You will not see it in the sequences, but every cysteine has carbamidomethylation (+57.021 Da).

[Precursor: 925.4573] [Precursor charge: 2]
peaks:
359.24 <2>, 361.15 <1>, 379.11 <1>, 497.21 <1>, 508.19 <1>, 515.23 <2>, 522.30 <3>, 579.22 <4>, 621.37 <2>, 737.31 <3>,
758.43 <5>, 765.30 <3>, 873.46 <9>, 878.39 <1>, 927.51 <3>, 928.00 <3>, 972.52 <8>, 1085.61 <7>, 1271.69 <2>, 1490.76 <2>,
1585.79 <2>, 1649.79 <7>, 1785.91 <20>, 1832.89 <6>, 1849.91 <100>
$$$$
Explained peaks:
- y3, 359.24
- y4, 522.30
- y5, 621.37
- y6, 758.43
- y7, 873.46
- y8, 972.52
- y9, 1085.61
- y10, 1271.69
- y13, 1649.79
- b3, 361.15
- b4, 508.19
- b5, 579.22
- b6, 765.30
- b7, 878.39
- y13-CH4SO, 1585.79
- b5-CH4SO, 515.23
- a6, 737.31
- prec, 1849.91
- internal-CM[Oxidation]A, 379.11
Rank 1: SLCM[Oxidation]AWLVDHVYAIR
Conf.: 99%
PTMs: oxidation on M4; Formula: C83H128N22O22S2; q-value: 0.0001; Specificity: one end was not made by the enzyme; Stretches of unproven order: S1-L2, A13-R15

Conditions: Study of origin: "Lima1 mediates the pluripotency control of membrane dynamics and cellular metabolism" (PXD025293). Derived from Mus musculus. Experimental condition: treatment: proximity-dependent biotinylation of Lima1 interactors; extract: anti-biotin antibody enrichment of biotinylated peptides. The proteins were cleaved with trypsin. Data were collected on timsTOF Pro. Charge deconvolution was applied to those fragments whose charge was readable.